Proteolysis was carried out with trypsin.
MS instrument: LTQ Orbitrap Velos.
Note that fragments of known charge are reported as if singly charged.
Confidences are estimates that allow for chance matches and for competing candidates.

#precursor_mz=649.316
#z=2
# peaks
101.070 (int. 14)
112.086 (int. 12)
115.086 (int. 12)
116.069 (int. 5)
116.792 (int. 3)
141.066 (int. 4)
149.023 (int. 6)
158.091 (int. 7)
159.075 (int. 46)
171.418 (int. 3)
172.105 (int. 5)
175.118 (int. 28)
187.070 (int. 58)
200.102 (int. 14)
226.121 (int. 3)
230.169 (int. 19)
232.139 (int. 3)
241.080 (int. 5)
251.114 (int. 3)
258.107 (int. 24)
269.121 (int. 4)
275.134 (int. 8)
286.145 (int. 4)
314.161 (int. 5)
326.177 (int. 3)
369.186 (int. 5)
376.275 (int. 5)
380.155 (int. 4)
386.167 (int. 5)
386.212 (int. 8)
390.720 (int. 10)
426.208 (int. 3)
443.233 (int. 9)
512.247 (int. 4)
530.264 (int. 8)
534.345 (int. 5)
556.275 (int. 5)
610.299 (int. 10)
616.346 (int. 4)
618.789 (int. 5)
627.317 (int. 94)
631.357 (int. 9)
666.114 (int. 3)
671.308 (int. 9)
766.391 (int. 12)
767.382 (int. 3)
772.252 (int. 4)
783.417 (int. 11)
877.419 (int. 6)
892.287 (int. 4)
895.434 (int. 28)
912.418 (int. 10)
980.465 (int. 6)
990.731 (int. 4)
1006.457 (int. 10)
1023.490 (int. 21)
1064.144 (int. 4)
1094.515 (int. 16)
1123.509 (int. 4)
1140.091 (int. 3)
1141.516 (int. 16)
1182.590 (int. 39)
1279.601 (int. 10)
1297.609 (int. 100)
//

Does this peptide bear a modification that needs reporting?
No.

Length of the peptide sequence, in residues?
13 amino acid residues.

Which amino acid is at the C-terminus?
Arginine, written R.

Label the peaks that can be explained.
101.070 → immonium Q
112.086 → immonium R-NH3
158.091 → y(1)-NH3
159.075 → a(2)
172.105 → int(AQ-CO)
175.118 → y(1)
187.070 → b(2)
200.102 → int(AQ)
232.139 → y(2)
258.107 → b(3)
269.121 → int(GPGG)
314.161 → y(7)^2+
369.186 → y(4)-NH3
386.167 → b(4)
386.212 → y(4)
426.208 → y(5)-NH3
443.233 → y(5)
512.247 → y(10)-NH3^2+
530.264 → y(6)
556.275 → y(11)^2+
627.317 → y(7)
671.308 → b(6)
766.391 → y(8)-NH3
783.417 → y(8)
895.434 → y(9)-NH3
912.418 → b(9)
1023.490 → y(10)-NH3
1123.509 → b(12)
1182.590 → y(12)
1297.609 → parent

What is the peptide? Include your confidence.
DAAQERPSGPGGR (secure)

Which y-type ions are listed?
y1, y2, y4, y5, y6, y7, y8, y11 and y12.

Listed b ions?
b2, b3, b4, b6, b9 and b12.